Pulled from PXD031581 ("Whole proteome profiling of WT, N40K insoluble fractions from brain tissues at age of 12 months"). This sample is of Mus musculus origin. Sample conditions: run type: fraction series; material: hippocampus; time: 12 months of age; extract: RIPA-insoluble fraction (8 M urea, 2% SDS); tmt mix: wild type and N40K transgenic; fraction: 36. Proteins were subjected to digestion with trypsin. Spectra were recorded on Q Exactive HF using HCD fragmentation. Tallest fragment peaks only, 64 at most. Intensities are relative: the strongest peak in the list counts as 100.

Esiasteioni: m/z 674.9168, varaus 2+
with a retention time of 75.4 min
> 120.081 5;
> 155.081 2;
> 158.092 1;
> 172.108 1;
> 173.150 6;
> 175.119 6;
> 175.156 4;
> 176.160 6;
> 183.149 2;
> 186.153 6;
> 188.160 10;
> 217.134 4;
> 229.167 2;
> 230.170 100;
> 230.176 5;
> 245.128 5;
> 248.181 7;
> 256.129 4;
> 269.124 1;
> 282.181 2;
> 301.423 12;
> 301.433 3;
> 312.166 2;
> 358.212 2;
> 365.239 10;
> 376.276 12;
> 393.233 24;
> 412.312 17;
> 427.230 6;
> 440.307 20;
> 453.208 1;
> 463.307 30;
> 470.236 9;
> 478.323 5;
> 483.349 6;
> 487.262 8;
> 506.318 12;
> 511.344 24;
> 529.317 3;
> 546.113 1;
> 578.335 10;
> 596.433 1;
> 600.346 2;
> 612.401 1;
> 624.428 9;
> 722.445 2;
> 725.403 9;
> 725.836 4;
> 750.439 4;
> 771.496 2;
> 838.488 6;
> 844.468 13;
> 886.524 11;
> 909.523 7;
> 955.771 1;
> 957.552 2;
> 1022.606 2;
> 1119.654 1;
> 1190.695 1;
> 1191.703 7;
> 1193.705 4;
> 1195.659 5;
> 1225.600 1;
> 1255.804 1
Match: (+229.16)-PLALFDSK(+229.16)
Estimated confidence: 99%
Modifications: a TMT 6/10/11-plex tag on the N-terminus and a TMT 6/10/11-plex tag on K8
Elemental formula: C58[13C]8H107N11[15N]2O16
Precursor mass error: +1.7 ppm
Share of listed intensity explained: 55%
Bond coverage: 7 of 7
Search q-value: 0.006
Source protein: Rab3 GTPase-activating protein non-catalytic subunit (Rab3gap2, Q8BMG7)
Location: 1156-1163
Organism: Mus musculus
Measured neutral mass: 1347.819 Da
Stretches of unproven order: none
Identified fragments: 120.081 = F immonium, 230.170 = intact tag, 376.276 = y1, 412.312 = a2, 440.307 = b2, 463.307 = y2, 483.349 = a3, 511.344 = b3, 578.335 = y3, 596.433 = a4, 624.428 = b4, 725.403 = y4, 771.496 = b5, 838.488 = y5, 886.524 = b6, 909.523 = y6, 1022.606 = y7